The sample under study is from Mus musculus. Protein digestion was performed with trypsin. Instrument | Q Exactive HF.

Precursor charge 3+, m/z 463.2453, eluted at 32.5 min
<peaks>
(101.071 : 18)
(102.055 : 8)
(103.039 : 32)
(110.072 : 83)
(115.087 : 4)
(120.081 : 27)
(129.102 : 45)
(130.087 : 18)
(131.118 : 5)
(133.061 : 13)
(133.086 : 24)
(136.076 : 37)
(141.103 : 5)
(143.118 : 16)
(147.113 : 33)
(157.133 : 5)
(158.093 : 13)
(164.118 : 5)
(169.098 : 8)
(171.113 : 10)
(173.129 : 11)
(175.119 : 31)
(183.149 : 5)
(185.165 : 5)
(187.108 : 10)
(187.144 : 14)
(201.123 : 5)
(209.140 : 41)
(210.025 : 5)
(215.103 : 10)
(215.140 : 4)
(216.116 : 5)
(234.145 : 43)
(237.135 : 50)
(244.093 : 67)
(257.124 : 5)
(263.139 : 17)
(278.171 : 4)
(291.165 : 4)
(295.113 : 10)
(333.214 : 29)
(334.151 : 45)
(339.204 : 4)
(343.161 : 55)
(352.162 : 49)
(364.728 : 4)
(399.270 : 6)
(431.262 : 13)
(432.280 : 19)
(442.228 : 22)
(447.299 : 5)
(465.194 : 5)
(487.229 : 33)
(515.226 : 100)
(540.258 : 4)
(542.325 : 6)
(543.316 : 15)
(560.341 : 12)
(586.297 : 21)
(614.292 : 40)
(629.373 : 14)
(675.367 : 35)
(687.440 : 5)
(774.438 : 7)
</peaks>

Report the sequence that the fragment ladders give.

In neutral form, the 3+ precursor at m/z 463.2453 has a mass of 1386.714 Da.

The y ions, taken from the C-terminus, build up from water plus a proton (19.018):
y1 147.113: +128.095 = K
y2 234.145: +87.032 = S
y3 333.214: +99.069 = V
y4 432.280: +99.066 = V
y5 560.341: +128.061 = Q
y6 675.367: +115.026 = D
y7 774.438: +99.071 = V
MH+ minus the last y ion: 613.28 = unidentified residues

b series, reading in from the N-terminus, initial value a proton (1.007):
b2 237.135: +236.128 = a gap that may be H + V (this step gives no order)
b3 352.162: +115.027 = D
b4 515.226: +163.064 = Y
b5 614.292: +99.066 = V

These singly charged ions give only part of the sequence: <236.128>DYVVDQVVSK.

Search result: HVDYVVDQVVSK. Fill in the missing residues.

The gap of 236.128 is HV, calculated 236.127.
Total: 1386.714 Da calculated, 1386.714 Da from the precursor.

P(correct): 99%
Fragment matches:
- y1 +K, 147.11
- y2 +S, 234.15
- y3 +V, 333.21
- y4 +V, 432.28
- y5 +Q, 560.34
- y6 +D, 675.37
- y7 +V, 774.44
- b2 +HV, 237.14
- b3 +D, 352.16
- b4 +Y, 515.23
- b5 +V, 614.29
- y1-18, 129.10
- y1-17, 130.09
- y5-18, 542.33
- y5-17, 543.32
- b3-18, 334.15
- a2, 209.14
- a4, 487.23
- a5, 586.30
- internal-VS-18, 169.10
- internal-VS, 187.11
- internal-VD, 215.10
- internal-DQ, 244.09
- internal-YV, 263.14
- internal-VDQ, 343.16
- internal-VVDQ, 442.23
- Q immonium, 101.07
- H immonium, 110.07
- Y immonium, 136.08